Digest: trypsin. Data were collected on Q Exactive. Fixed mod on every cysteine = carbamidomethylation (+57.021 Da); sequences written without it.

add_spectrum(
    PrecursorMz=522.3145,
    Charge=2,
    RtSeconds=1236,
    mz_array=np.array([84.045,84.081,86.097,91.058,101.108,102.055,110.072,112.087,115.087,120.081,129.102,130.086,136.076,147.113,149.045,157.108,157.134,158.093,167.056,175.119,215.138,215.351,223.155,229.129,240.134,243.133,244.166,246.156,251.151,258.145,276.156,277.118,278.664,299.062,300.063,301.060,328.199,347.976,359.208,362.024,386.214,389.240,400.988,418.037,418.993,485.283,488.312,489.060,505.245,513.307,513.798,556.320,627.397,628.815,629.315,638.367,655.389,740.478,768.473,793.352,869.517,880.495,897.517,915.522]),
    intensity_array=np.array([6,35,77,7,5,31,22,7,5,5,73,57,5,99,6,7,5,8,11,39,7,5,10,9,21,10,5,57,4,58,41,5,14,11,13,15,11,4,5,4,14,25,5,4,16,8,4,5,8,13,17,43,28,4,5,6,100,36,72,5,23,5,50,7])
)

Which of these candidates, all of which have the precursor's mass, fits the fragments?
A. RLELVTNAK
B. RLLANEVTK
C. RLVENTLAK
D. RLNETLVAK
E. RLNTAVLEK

Option: E; peptide: RLNTAVLEK. Compare the matched b and y ions: 2 for A, 2 for B, 2 for C, 2 for D and 11 for E.

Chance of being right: 99%
Fragment annotation: immonium E-H2O = 84.05; immonium K-NH3 = 84.08; immonium L/I = 86.10; immonium K = 101.11; immonium E = 102.06; immonium R-NH3 = 112.09; y1-H2O = 129.10; y1-NH3 = 130.09; y1 = 147.11; int. LE-CO = 215.14; int. LE = 243.13; y2-H2O = 258.15; y2 = 276.16; b5(2+) = 278.66; b6(2+) = 328.20; y3 = 389.24; b4 = 485.28; y4 = 488.31; prec-H2O(2+) = 513.31; prec-NH3(2+) = 513.80; b5 = 556.32; a6 = 627.40; b6-NH3 = 638.37; b6 = 655.39; a7 = 740.48; b7 = 768.47; y8-H2O = 869.52; b8-NH3 = 880.50; b8 = 897.52